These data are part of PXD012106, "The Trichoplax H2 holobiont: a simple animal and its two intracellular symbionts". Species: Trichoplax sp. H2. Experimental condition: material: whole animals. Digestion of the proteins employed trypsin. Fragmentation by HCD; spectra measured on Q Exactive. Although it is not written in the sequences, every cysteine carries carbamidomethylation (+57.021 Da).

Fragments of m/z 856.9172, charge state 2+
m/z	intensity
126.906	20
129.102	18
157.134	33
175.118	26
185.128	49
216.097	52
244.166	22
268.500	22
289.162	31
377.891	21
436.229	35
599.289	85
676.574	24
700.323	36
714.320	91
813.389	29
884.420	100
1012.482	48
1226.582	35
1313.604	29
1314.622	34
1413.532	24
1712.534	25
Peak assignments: 175.118 -> y1 | 289.162 -> y2 | 436.229 -> y3 | 599.289 -> y4 | 714.320 -> y5 | 813.389 -> y6 | 884.420 -> y7 | 1012.482 -> y8 | 1226.582 -> y10 | 1313.604 -> y11 | 185.128 -> b2 | 157.134 -> a2 | 244.166 -> a3 | 216.097 -> internal-SQ
Match: LASQSDVQAVDYFNR
Match confidence: 99%
Other possibilities: none found
Modified residues: none
Calculated mass: 1711.8166 Da
Precursor mass error: +1.9 ppm
Explained intensity: 75%
Precursor neutral mass: 1711.820 Da
Order not shown by the fragments: L1-A2, S3-Q4, D6-V7